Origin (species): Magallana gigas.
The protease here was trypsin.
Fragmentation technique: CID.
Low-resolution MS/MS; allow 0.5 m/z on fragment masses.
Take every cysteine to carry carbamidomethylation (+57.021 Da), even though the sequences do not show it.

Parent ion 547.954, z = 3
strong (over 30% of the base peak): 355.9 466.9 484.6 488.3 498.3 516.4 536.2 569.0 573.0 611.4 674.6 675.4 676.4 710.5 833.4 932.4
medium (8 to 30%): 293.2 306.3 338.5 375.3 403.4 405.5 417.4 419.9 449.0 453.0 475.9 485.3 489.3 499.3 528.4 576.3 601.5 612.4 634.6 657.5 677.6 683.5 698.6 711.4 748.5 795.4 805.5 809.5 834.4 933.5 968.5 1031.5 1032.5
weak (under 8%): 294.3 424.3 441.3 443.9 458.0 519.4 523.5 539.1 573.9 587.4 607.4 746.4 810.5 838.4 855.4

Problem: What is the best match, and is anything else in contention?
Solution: {"FGTDESAFLSVLSIR": 0.99}

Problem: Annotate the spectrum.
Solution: 375.3 is y3, 475.9 is b9-18^2, 484.6 is b9^2, 488.3 is y4, 489.3 is y4 iso1, 519.4 is b10-18^2, 528.4 is b10^2, 569.0 is b11-18^2, 587.4 is y5, 611.4 is y11^2, 634.6 is b12^2, 674.6 is y6, 855.4 is b8, 968.5 is b9

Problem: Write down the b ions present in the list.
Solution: b8, b9, b10 and b12.